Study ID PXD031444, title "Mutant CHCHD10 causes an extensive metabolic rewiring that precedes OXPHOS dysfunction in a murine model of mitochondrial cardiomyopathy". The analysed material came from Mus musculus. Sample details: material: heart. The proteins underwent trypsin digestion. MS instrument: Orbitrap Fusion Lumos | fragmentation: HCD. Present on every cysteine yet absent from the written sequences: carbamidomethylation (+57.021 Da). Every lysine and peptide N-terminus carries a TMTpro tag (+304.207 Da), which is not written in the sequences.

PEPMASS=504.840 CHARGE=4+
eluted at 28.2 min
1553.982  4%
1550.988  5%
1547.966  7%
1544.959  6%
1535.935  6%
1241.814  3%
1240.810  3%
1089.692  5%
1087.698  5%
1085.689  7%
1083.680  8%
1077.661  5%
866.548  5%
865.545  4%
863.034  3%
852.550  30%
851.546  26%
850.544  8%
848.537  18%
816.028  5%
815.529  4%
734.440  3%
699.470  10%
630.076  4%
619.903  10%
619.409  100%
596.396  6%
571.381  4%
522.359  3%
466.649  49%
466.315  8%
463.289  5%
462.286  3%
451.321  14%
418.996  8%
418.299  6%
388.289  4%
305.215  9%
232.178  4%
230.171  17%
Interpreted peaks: y1 +K = 451.321 | y2 +A = 522.359 | y3 +P = 619.409 | y4 +D = 734.440 | b1 +I = 418.299 | b4++ +KKD = 699.470 | b4+++ = 466.649 | cleaved tag = 305.215
Call: IKKDPAK [90%] / LKKDPAK [10%]
Mass alone cannot separate the I and L versions.
Molecular formula: C68[13C]28H166N14[15N]8O22; Calculated monoisotopic mass: 2015.3249 Da; Share of listed intensity explained: 45%; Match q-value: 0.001